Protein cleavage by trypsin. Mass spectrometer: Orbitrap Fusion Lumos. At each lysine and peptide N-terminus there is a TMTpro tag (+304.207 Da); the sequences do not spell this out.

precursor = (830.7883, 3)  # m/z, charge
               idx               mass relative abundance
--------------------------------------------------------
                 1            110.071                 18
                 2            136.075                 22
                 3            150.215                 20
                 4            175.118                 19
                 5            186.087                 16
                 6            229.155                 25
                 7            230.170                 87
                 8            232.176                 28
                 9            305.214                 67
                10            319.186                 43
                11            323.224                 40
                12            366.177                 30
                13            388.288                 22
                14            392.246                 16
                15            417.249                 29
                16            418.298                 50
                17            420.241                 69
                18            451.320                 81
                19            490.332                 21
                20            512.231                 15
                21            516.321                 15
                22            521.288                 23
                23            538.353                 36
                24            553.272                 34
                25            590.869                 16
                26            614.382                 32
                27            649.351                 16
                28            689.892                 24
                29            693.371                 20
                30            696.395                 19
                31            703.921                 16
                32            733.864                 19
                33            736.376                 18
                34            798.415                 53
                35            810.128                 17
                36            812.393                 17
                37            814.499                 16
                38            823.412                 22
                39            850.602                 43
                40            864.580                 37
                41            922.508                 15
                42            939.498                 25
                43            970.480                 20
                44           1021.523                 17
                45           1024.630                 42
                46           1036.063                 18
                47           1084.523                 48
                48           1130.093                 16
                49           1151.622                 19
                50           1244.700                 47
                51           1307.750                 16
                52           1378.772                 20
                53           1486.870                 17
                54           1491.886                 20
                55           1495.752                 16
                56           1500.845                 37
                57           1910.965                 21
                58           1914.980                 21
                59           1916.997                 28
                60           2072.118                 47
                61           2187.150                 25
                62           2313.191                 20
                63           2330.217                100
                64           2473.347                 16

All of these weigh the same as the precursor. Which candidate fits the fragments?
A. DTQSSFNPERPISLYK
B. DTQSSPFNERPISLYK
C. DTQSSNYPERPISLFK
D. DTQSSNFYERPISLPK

Selected: A, DTQSSFNPERPISLYK. In terms of matched b and y ions, the counts are 15 for A, 12 for B, 7 for C and 9 for D.

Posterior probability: 99%
Explained peaks: 136.075: imm(Y), 305.214: whole tag, 392.246: a1+, 420.241: b1+, 451.320: y1+, 521.288: b2+, 590.869: y7++, 614.382: y2+, 649.351: b3+, 703.921: y9++, 733.864: b10++, 736.376: b4+, 814.499: y4+, 823.412: b5+, 970.480: b6+, 1024.630: y6+, 1036.063: y15++, 1084.523: b7+